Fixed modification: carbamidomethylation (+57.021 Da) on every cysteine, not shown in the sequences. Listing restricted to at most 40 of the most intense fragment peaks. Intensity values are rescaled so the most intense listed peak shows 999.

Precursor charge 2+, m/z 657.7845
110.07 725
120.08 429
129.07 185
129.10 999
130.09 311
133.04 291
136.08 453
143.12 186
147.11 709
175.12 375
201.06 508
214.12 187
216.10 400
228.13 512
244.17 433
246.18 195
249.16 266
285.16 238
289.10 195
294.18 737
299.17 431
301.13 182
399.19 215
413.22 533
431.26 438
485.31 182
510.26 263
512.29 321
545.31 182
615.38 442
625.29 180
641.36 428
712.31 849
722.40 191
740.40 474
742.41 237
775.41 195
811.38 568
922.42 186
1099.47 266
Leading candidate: TNCQVSDTDFK [very strong, 99%]
Formula: C53H83N15O22S | Monoisotopic mass: 1313.5558 Da | Precursor error: -1.0 ppm | Stretches of unproven order: T1-N2, C3-Q4, T8-D9
Annotated peaks: immonium F at 120.08, y1-H2O at 129.10, y1-NH3 at 130.09, immonium C(cam) at 133.04, y1 at 147.11, b2 at 216.10, y2 at 294.18, y4 at 510.26, y5 at 625.29, y6 at 712.31, y7 at 811.38, y8-NH3 at 922.42, y9 at 1099.47

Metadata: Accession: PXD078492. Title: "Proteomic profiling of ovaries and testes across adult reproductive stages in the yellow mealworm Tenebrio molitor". Sample source (organism): Tenebrio molitor. Experimental condition: material: ovary; time: 1 days post-eclosion. Enzymatic digestion was performed using trypsin. These are HCD spectra acquired on Q Exactive HF.